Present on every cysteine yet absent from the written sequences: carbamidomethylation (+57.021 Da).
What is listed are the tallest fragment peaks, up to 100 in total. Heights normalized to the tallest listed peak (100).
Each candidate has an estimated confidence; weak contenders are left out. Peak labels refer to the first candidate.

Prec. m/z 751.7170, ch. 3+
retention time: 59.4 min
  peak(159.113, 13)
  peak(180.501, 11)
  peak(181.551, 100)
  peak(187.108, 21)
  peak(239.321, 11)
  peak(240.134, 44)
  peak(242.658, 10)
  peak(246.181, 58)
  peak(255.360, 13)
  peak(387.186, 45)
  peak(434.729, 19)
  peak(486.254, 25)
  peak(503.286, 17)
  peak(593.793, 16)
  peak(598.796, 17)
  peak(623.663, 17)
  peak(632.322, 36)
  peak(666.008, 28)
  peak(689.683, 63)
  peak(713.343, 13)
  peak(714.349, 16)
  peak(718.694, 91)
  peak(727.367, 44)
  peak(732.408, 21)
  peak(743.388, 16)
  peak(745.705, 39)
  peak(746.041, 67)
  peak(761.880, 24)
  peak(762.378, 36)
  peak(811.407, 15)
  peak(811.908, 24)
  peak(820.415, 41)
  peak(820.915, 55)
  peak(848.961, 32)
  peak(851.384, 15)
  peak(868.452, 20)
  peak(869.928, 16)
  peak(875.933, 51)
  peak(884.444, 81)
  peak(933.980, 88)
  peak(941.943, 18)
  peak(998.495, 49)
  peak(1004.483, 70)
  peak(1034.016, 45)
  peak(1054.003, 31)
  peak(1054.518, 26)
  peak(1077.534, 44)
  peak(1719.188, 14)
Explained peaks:
246.181 → y_2
503.286 → y_4
632.322 → y_5
868.452 → y_7
434.729 → y_7^2
598.796 → y_10^2
727.367 → y_12^2
820.415 → y_14^2
884.444 → y_15^2
933.980 → y_16^2
998.495 → y_17^2
1034.016 → y_18^2
689.683 → y_18^3
1077.534 → y_19^2
718.694 → y_19^3
187.108 → b_2
387.186 → b_4
486.254 → b_5
593.793 → b_11^2
761.880 → b_14^2
811.407 → b_15^2
875.933 → b_16^2
1004.483 → b_18^2
811.908 → y_14-NH3^2
240.134 → b_3-H2O
159.113 → a_2
745.705 → precursor-H2O^3
746.041 → precursor-NH3^3
762.378 → b_14^2 M+1
820.915 → y_14^2 M+1
Top hit: VSAEVQSVKEEQAHVEQEVK [confident, 99%]
Formula: C95H157N27O36
Calculated monoisotopic mass: 2252.1285 Da
Precursor error: +0.3 ppm
Intensity explained: 75%
Taxon: Mus musculus
Order not fixed by the main ion series: S7-V8, K9-E10, Q12-A13, Q17-E18, V19-K20

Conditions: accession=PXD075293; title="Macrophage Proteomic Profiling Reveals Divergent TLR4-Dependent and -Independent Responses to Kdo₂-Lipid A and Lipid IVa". Sample source (organism): Mus musculus. Conditions of this sample: strain: immortalized bone-marrow-derived macrophages (iBMDM); material: cells; genotype: wild type; treatment: Pam3CSK4 priming then transfected Kdo2-lipid A (double stimulation); time: 6 h priming then 24 h transfection. Digestion of the proteins employed trypsin. Fragmentation was carried out by HCD, with LTQ Orbitrap Elite as the instrument.